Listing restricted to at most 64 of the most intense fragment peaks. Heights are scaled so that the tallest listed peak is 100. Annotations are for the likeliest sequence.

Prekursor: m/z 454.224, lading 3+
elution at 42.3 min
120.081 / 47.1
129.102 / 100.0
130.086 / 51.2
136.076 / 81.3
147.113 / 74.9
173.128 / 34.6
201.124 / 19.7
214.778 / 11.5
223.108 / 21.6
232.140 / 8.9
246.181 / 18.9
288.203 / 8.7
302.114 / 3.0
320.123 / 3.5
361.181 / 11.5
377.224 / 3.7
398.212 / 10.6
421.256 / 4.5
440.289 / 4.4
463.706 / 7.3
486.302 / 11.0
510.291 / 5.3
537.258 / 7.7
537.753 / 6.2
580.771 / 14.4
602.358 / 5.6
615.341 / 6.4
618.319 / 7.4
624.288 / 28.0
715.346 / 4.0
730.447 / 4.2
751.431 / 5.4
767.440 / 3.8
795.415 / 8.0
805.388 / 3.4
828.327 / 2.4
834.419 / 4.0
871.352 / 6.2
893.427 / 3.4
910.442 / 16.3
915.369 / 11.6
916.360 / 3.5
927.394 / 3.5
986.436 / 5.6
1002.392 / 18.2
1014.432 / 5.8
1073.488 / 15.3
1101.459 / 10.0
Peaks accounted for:
* 147.113 = y1 +K
* 246.181 = y2 +V
* 377.224 = y3 +M
* 795.415 = y6 +DRF
* 398.212 = y6 2+
* 910.442 = y7 +D
* 537.258 = y8 2+ +Y
* 580.771 = y9 2+ +S
* 624.288 = y10 2+ +S
* 201.124 = b2 +IS
* 129.102 = y1-H2O
* 130.086 = y1-NH3
* 893.427 = y7-NH3
* 173.128 = a2
* 120.081 = Imm-F
* 136.076 = Imm-Y
Putative peptide: ISSYDDRFMVK
Chance of being right: 0.99
Modifications: none
Elemental formula: C60H93N15O19S
Calculated monoisotopic mass: 1359.6493 Da
Share of listed intensity explained: 69%
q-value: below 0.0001
Protein: Protein KHNYN (Khnyn, Q80U38)
Position in protein: 513-523
Species: Mus musculus

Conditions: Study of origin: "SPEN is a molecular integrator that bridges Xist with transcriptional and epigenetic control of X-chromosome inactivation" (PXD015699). Organism of origin: Mus musculus. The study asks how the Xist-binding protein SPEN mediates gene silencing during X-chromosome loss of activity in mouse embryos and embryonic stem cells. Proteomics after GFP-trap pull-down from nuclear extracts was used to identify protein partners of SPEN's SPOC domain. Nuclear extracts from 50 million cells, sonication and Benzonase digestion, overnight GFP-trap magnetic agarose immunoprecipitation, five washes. Recorded for this sample: material: nuclear extract; extract: GFP-trap immunoprecipitate. Digestion of the proteins employed trypsin. Instrument: Q Exactive HF-X, HCD.